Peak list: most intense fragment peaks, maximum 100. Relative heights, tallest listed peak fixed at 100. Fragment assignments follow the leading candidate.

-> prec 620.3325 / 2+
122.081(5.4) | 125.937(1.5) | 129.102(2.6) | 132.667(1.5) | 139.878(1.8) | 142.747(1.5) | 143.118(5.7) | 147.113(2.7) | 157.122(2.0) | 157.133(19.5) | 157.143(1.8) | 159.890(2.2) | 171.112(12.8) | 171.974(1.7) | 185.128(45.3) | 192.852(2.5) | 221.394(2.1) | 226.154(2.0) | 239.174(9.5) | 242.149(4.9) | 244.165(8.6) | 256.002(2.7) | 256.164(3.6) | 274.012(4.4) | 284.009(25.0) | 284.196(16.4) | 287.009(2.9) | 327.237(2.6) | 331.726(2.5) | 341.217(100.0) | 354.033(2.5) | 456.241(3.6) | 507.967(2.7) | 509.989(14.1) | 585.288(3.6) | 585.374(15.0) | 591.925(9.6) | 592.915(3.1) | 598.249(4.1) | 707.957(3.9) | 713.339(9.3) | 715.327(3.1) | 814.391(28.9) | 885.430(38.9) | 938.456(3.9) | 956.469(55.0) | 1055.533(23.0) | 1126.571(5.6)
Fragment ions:
- 129.10: y1-H2O
- 143.12: int. AV-CO
- 147.11: y1
- 157.13: a2
- 171.11: int. AV
- 185.13: b2
- 226.15: y2-H2O
- 242.15: int. AVA
- 244.17: y2
- 284.20: b3
- 341.22: y3
- 456.24: y4
- 585.29: y5
- 713.34: y6
- 814.39: y7
- 885.43: y8
- 938.46: y9-H2O
- 956.47: y9
- 1055.53: y10
- 1126.57: y11
Proposed sequence: LAVAATQEDPPK (very high)
Modifications: none
Calculated mass: 1238.6507 Da
Matched intensity: 74%
Backbone bonds with an ion: 11 of 11
Protein: Protein odd-skipped-related 2 (OSR2, Q8N2R0)
Location: 121-132
Taxon: Homo sapiens

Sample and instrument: Taxonomy: Homo sapiens. Peptide fragmentation: HCD.